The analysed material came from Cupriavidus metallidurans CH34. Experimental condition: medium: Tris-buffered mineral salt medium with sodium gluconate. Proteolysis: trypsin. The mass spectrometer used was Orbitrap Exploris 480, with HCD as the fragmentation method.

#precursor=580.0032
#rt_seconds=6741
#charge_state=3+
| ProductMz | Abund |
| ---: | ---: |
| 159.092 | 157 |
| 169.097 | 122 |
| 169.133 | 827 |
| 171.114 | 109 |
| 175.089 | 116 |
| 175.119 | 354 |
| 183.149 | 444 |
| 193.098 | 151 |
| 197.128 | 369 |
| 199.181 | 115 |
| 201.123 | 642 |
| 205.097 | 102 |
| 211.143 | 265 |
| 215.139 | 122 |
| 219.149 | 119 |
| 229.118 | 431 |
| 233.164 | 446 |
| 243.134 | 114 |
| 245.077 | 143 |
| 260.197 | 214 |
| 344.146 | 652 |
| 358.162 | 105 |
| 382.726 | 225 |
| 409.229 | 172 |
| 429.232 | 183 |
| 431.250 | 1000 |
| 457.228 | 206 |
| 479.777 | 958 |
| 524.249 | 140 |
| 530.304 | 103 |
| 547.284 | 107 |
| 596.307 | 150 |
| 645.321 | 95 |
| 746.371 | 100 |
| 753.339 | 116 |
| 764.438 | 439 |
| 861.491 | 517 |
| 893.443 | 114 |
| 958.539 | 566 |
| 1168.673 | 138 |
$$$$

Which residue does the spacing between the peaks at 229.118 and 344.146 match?
The distance between the peaks is 115.028, which fits the residue mass of aspartate (D), 115.027.

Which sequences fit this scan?
VEDIIPLPPPEHLIR
Est. probability: 0.99

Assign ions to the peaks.
y1 = 175.12, int(IP-CO) = 183.15, a2 = 201.12, int(IP) = 211.14, b2 = 229.12, int(ED) = 245.08, b3 = 344.15, int(EDI) = 358.16, y6++ = 382.73, a4 = 429.23, y7++ = 431.25, b4 = 457.23, y8++ = 479.78, y6 = 764.44, y7 = 861.49, y8 = 958.54, y10 = 1168.67

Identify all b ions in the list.
b2, b3 and b4.